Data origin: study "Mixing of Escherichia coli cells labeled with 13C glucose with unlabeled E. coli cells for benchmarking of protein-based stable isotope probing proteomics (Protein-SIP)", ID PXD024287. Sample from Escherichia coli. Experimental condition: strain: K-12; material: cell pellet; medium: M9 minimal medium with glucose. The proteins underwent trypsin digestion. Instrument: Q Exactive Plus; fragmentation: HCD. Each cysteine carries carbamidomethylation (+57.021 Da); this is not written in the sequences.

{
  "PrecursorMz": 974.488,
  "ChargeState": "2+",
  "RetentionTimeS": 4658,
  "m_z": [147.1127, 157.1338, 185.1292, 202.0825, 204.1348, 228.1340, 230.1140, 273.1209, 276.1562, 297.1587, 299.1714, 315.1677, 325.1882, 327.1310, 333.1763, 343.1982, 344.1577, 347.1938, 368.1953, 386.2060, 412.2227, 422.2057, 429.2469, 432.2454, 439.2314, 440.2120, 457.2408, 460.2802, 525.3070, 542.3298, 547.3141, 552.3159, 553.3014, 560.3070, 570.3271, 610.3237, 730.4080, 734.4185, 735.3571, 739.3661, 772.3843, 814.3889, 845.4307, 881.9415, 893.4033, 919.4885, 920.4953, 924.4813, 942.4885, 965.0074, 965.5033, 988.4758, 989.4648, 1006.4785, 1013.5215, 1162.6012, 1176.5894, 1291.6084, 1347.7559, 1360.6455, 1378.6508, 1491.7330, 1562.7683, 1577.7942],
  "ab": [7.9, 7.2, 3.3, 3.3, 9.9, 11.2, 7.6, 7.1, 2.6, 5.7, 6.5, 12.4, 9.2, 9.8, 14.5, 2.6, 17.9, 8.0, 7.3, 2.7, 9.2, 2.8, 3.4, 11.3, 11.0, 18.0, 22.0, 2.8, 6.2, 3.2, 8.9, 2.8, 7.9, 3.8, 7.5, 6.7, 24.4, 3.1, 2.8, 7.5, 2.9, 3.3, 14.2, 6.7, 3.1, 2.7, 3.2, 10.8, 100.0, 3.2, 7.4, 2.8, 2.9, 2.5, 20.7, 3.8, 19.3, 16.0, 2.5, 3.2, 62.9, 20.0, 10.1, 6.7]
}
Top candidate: LNSAAISDYAPN[Deamidated]GLQVEGK
Conf.: 99%
Calculated monoisotopic mass: 1946.9585 Da
Matched intensity: 82%
Backbone bonds with an ion: 16 of 18
Protein: GTP cyclohydrolase 1 type 2 homolog (ybgI, P0AFP8)
Location: 14-32
Protein's organism: Escherichia coli
Neutral mass: 1946.961 Da
What each peak is:
147.1127 → y1
157.1338 → AI-28 internal
185.1292 → AI internal
202.0825 → NS internal
204.1348 → y2
228.1340 → b2
230.1140 → SAA internal
273.1209 → NSA internal
297.1587 → b3-18
299.1714 → GLQ internal
315.1677 → b3
333.1763 → y3
343.1982 → SAAI internal
344.1577 → NSAA internal
368.1953 → b4-18
386.2060 → b4
429.2469 → a5
432.2454 → y4
439.2314 → b5-18
440.2120 → b5-17
457.2408 → b5
542.3298 → a6
552.3159 → b6-18
553.3014 → b6-17
560.3070 → y5
570.3271 → b6
610.3237 → PN[Deamidated]GLQV internal
730.4080 → y7
772.3843 → b8
845.4307 → y8
924.4813 → y9-18
942.4885 → y9
988.4758 → b10-18
989.4648 → b10-17
1006.4785 → b10
1013.5215 → y10
1176.5894 → y11
1291.6084 → y12
1360.6455 → y13-18
1378.6508 → y13
1491.7330 → y14
1562.7683 → y15